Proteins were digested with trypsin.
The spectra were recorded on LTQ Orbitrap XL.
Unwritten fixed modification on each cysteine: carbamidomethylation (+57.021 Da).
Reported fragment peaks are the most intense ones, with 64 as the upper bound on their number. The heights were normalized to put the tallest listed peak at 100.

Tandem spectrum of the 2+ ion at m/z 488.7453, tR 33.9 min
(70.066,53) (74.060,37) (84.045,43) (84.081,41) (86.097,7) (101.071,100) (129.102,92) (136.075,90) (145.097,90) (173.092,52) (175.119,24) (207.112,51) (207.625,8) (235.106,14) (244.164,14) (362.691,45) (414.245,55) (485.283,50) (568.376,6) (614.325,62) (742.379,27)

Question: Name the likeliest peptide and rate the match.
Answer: YAQEAPAAR
Reliability: 0.99

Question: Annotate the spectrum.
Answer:
| m/z | ion |
|---|---|
| 70.066 | imm(P) |
| 84.045 | imm(E-H2O) |
| 101.071 | imm(Q) |
| 136.075 | imm(Y) |
| 175.119 | y1 |
| 207.112 | a2 |
| 207.625 | y4++ |
| 235.106 | b2 |
| 362.691 | y7-H2O++ |
| 414.245 | y4 |
| 485.283 | y5 |
| 614.325 | y6 |
| 742.379 | y7 |

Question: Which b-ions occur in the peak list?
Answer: b2.